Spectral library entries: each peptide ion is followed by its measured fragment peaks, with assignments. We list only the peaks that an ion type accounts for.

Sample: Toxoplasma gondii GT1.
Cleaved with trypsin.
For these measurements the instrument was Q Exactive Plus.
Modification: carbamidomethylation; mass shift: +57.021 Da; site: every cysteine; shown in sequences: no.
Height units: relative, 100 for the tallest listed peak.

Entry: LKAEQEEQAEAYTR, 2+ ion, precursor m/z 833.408
175.1184	10	y1
242.1862	57	b2
276.1656	10	y2
313.2235	14	b3
439.2270	8	y3
442.2661	10	b4
510.2672	39	y4
639.3130	13	y5
710.3421	13	y6
776.8639	35	y13²⁺
824.8968	18	p-NH3²⁺
838.4091	16	y7
967.4440	46	y8
1096.4895	62	y9
1207.5232	12	y10-NH3
1224.5570	15	y10
1353.5887	39	y11
1424.6294	100	y12
Posterior probability: 0.99

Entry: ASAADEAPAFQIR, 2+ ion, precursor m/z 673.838
101.0709	16	Imm-Q
102.0550	3	Imm-E
120.0804	15	Imm-F
131.0812	3	a2
141.0656	3	b2-H2O
159.0760	15	b2
175.1192	20	y1
212.1026	35	b3-H2O
230.1138	15	b3
245.0773	4	DE internal
258.1082	8	AAD internal
273.1553	5	a4
288.2023	3	y2
301.1510	4	b4
316.1132	10	ADE internal
347.1703	4	AFQ internal
387.1499	8	AADE internal
398.1645	3	b5-H2O
714.3896	3	y6-NH3
731.4177	100	y6
802.4535	38	y7
931.4960	17	y8
1046.5253	25	y9
Posterior probability: 0.99

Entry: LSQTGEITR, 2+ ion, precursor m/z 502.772
84.0450	32	Imm-E-H2O
86.0969	100	Imm-L/I
101.0711	46	Imm-Q
102.0551	20	Imm-E
173.1282	20	a2
175.1189	21	y1
183.1123	23	b2-H2O
187.0709	13	GE internal
187.1439	39	IT-CO internal
197.1284	7	IT-H2O internal
201.1234	15	b2
215.1380	12	IT internal
216.0970	15	SQ internal
276.1651	14	y2
389.2508	21	y3
393.7077	34	y7-H2O²⁺
575.3130	39	y5
676.3615	58	y6
787.3914	9	y7-NH3
804.4254	15	y7
891.4519	17	y8
Posterior probability: 0.99

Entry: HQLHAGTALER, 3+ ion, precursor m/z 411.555
86.0970	62	Imm-L/I
102.0553	7	Imm-E
110.0717	100	Imm-H
112.0872	6	Imm-R-NH3
175.1190	38	y1
258.6372	54	b4²⁺
266.1244	18	b2
294.1557	9	b5²⁺
322.6659	7	b6²⁺
361.1975	13	b3-H2O
364.1864	10	b7-H2O²⁺
379.2080	17	b3
405.5498	9	p-H2O³⁺
417.2450	11	y3
427.7266	8	y8²⁺
488.2809	16	y4
516.2662	11	b4
589.3326	11	y5
628.3416	6	y6-H2O
646.3500	30	y6
717.3875	24	y7
Posterior probability: 0.99